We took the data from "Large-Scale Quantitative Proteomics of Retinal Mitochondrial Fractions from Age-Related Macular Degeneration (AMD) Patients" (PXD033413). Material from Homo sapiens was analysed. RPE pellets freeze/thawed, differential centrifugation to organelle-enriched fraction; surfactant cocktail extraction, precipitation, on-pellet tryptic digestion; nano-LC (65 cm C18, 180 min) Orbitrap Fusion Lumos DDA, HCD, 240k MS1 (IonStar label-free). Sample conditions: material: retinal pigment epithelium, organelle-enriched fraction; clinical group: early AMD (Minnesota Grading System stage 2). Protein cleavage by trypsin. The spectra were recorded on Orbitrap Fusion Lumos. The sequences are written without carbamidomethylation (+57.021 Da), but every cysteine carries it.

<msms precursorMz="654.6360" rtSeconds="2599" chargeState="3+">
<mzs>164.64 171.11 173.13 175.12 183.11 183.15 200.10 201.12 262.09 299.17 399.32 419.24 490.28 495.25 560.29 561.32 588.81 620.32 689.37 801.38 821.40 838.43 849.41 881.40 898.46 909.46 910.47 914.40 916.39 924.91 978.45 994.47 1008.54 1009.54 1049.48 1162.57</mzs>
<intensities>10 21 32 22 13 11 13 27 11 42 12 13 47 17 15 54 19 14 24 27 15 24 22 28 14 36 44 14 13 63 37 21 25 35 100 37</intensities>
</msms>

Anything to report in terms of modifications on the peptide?
No, none to report.

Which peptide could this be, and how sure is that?
LSCTSNHLAECQAAMLR
Conf.: 99%

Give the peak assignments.
1049.48 (y(9)); 924.91 (y(16)^2); 561.32 (y(5)); 490.28 (y(4)); 978.45 (y(8)); 1162.57 (y(10)); 173.13 (a(2)); 881.40 (y(15)^2); 801.38 (y(14)^2); 201.12 (b(2)); 689.37 (y(6)); 175.12 (y(1)); 849.41 (y(7)); 419.24 (y(3)); 183.11 (b(2)-H2O); 200.10 (int QA); 916.39 (y(16)-NH3^2); 262.09 (int CT)
Likely interfering peptide: VAQVAEITYGQK/2 at m/z 653.85, with 171.11 (b(2)); 299.17 (b(3)); 495.25 (y(4)); 838.43 (y(7)); 1008.54 (y(9))